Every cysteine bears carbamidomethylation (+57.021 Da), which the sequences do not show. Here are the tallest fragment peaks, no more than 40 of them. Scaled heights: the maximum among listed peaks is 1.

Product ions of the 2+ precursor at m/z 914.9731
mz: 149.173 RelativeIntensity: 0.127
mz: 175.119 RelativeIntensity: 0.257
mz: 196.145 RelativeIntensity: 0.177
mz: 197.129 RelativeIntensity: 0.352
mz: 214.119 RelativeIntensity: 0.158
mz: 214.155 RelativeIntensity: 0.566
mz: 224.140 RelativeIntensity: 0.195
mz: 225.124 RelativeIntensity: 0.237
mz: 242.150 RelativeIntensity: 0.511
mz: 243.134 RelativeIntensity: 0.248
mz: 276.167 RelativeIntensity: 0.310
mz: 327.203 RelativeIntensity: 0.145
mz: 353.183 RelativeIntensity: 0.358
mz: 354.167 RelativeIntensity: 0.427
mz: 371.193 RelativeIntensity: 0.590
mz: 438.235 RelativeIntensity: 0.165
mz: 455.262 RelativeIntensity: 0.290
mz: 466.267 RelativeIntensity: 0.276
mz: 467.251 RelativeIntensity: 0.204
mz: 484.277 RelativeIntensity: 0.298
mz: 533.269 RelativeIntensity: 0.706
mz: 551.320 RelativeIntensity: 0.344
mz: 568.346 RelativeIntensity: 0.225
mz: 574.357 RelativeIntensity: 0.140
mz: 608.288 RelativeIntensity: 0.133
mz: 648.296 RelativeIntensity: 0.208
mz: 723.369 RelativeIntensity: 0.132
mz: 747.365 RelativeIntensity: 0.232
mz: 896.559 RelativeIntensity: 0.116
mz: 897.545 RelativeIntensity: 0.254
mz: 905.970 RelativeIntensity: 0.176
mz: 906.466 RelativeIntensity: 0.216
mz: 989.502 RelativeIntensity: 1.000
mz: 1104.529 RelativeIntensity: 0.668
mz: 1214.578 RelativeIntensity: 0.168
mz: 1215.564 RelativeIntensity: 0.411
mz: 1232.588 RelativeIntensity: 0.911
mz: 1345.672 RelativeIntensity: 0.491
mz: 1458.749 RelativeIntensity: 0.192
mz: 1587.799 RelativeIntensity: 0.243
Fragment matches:
- y1+ +R, 175.12
- y2+ +T, 276.17
- y4+ +QE, 533.27
- y5+ +D, 648.30
- y6+ +V, 747.37
- y9+ +GGK, 989.50
- y11+ +EN, 1232.59
- y12+ +I, 1345.67
- y13+ +L, 1458.75
- y14+ +E, 1587.80
- b2+ +QI, 242.15
- b3+ +E, 371.19
- b4+ +L, 484.28
- y11-H2O+, 1214.58
- y11-NH3+, 1215.56
- y11-NH3++, 608.29
- b2-H2O+, 224.14
- b2-NH3+, 225.12
- b3-H2O+, 353.18
- b3-NH3+, 354.17
- b4-H2O+, 466.27
- b4-NH3+, 467.25
- a2+, 214.16
- parent-H2O++, 905.97
- parent-NH3++, 906.47
- internal-IE, 243.13
Proposed peptide: QIELIENGGKVDQETR
Assignment confidence: 0.99
Formula: C76H129N23O29
Theoretical neutral mass: 1827.9327 Da
Precursor error: -0.6 ppm
Cleavages seen: 10 of 15
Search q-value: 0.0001
Stretches of unproven order: Q1-I2, E6-N7, G8-K10, Q13-E14

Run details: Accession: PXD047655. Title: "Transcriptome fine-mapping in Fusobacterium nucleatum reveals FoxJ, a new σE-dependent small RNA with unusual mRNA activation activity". Species: Fusobacterium nucleatum subsp. nucleatum ATCC 23726. Sample details: strain: ATCC 23726; material: cells; genome: NZ_CP028109.1. Digestion enzyme: trypsin. Instrument: Orbitrap Fusion, HCD.